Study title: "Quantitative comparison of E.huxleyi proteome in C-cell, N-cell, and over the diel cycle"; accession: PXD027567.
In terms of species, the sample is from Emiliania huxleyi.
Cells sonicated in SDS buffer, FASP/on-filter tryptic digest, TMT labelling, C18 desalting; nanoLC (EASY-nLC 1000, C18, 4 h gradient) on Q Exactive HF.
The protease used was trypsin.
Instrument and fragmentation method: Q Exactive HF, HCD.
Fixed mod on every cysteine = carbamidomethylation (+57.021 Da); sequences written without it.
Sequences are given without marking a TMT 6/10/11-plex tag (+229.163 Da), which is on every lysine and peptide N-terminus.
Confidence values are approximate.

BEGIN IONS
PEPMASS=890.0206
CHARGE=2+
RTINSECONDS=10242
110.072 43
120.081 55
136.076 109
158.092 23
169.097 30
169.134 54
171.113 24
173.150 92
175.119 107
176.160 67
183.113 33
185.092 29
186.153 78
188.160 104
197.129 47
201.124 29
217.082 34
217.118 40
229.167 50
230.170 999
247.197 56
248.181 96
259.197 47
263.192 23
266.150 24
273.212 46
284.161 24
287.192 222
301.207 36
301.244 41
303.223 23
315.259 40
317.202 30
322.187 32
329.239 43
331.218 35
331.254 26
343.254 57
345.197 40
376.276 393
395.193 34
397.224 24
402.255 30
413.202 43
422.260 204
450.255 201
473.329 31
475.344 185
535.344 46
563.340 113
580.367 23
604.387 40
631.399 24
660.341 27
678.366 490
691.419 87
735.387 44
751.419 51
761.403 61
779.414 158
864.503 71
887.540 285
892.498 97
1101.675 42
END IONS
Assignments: 376.276 y1; 475.344 y2; 604.387 y3; 691.419 y4; 887.540 y6; 1101.675 y8; 287.192 b1; 450.255 b2; 563.340 b3; 678.366 b4; 779.414 b5; 892.498 b6; 761.403 b5-H2O; 259.197 a1; 422.260 a2; 535.344 a3; 751.419 a5; 864.503 a6; 169.134 int(PV-CO); 197.129 int(PV); 217.082 int(DT); 266.150 int(PVS-H2O); 284.161 int(PVS); 413.202 int(PVSE); 136.076 Imm-Y; 230.170 whole tag
First choice: GYLDTIPVSEVK
Est. probability: 99%
Modifications: only the fixed ones; Molecular formula: C76[13C]8H137N15[15N]2O24; Error: +2.0 ppm; Explained intensity: 71%; Bonds covered: 10 of 11; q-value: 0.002; Organism: Emiliania huxleyi; Measured neutral mass: 1778.027 Da